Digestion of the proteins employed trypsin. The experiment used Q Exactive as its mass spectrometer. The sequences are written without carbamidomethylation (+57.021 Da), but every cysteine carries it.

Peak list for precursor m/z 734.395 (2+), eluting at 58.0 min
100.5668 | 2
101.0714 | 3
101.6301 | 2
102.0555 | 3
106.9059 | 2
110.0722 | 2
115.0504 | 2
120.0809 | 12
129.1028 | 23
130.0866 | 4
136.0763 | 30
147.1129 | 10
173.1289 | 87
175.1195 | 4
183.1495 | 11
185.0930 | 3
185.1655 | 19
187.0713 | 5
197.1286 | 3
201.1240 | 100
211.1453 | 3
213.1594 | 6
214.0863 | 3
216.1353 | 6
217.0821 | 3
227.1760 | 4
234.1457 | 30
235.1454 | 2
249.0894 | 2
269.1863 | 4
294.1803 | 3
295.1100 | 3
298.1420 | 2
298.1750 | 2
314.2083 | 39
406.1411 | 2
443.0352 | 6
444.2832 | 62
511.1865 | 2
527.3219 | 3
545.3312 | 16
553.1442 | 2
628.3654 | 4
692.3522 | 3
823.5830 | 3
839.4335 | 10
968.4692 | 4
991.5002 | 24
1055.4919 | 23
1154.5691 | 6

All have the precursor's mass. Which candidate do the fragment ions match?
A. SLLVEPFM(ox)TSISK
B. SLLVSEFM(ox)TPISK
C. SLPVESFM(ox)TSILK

The peptide is SLLVSEFM(ox)TPISK (B). The b and y ion matches total 6 for A, 11 for B and 3 for C.

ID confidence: 99%
Matched peaks: 102.0555: imm E, 120.0809: imm F, 129.1028: y1-H2O, 130.0866: y1-NH3, 147.1129: y1, 173.1289: a2, 183.1495: PI-CO internal, 185.1655: LV-CO internal, 201.1240: b2, 211.1453: PI internal, 213.1594: LV internal, 216.1353: y2-H2O, 217.0821: SE internal, 227.1760: LL internal, 234.1457: y2, 249.0894: M(ox)T internal, 295.1100: FM(ox) internal, 298.1750: PIS internal, 314.2083: b3, 444.2832: y4, 511.1865: SEFM(ox) internal, 527.3219: y5-H2O, 545.3312: y5, 628.3654: y6-CH4SO, 692.3522: y6, 839.4335: y7, 968.4692: y8, 1055.4919: y9, 1154.5691: y10